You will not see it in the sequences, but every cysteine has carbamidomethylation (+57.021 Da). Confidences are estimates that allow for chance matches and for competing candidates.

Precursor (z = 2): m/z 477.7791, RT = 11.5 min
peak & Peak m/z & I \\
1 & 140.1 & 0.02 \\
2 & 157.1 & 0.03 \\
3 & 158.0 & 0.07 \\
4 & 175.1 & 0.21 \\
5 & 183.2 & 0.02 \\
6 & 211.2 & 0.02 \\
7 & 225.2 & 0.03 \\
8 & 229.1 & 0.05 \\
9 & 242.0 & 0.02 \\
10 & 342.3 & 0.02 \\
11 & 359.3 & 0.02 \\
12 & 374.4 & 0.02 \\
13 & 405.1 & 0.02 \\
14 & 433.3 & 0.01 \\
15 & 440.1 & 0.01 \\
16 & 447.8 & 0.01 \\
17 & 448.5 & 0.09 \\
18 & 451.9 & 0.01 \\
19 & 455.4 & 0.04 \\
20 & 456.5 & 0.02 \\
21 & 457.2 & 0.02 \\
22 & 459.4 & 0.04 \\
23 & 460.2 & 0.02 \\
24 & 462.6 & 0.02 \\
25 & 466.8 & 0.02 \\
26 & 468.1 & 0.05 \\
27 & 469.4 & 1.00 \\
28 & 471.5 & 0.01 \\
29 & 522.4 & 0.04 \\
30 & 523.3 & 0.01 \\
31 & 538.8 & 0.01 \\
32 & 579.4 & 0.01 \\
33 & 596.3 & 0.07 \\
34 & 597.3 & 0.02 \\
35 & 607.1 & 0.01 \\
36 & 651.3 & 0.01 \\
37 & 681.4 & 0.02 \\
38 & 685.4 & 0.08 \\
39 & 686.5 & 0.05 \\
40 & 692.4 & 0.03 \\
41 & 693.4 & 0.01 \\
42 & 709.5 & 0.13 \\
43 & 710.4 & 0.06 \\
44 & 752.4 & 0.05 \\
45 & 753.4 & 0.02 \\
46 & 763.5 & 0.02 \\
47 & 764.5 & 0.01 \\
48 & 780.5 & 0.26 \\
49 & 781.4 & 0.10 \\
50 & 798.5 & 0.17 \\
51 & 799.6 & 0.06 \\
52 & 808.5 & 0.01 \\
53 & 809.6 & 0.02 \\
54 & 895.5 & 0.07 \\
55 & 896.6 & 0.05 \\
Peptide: RIYYLAR
Probability: 0.99
Calculated monoisotopic mass: 953.5447 Da; Share of listed intensity explained: 42%; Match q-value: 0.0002; Protein match: Mitochondrial SSU ribosomal protein (Tb11.02.0130, Q386Q7); Location: 634-640; Species: Trypanosoma brucei; Measured neutral mass: 953.544 Da; Stretches of unproven order: none
Marked peaks: [(157.1, "y1-H2O"), (175.1, "y1"), (229.1, "y2-NH3"), (359.3, "y3"), (522.4, "y4"), (523.3, "y4+i"), (596.3, "b4"), (597.3, "b4+i"), (681.4, "a5"), (685.4, "y5"), (686.5, "y5+i"), (692.4, "b5-NH3"), (693.4, "b5-NH3+i"), (709.5, "b5"), (710.4, "b5+i"), (752.4, "a6"), (763.5, "b6-NH3"), (764.5, "b6-NH3+i"), (780.5, "b6"), (798.5, "y6"), (799.6, "y6+i")]

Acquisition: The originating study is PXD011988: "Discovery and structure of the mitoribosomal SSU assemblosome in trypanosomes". The sample under study is from Trypanosoma brucei brucei TREU927. Affinity-purified small subunit assembly intermediate of the Trypanosoma brucei mitochondrial ribosome was analysed by LC-MS/MS to inventory mitoribosomal proteins and maturation factors. The inventory supported a cryo-EM structure. No comparison groups are designed. The proteins were cleaved with trypsin. Instrument for these spectra: LTQ Orbitrap Elite. Expect fragment mass errors of up to 0.5 m/z.